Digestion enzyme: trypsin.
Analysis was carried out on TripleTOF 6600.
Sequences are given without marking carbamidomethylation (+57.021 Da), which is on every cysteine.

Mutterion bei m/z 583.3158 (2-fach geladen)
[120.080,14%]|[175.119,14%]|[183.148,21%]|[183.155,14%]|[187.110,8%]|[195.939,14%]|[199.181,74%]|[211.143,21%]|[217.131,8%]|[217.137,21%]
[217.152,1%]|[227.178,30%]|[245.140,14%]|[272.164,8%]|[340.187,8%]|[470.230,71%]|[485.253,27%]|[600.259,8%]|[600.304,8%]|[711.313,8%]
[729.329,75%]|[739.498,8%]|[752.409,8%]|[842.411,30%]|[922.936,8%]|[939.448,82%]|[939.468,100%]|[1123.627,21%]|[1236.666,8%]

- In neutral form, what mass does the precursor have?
  Mass (neutral) 1164.617 Da, computed as (m/z − 1.00728) × 2.

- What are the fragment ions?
  175.119 is y1 | 485.253 is y3 | 600.259 is y4 | 729.329 is y5 | 842.411 is y6 | 939.448 is y7 | 470.230 is y7(2+) | 227.178 is b2 | 711.313 is y5-H2O | 199.181 is a2 | 183.148 is int. LP-CO | 211.143 is int. LP | 340.187 is int. PLE | 120.080 is imm. F

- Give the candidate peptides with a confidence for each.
  ILPLEDYFR
Probability correct: 99%

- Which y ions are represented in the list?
  y1, y3, y4, y5, y6 and y7.

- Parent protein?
  GDSL esterase/lipase (VitviT2T_009370, A0ABY9C4L9), residues 165 to 173 (shared; other genes: 2).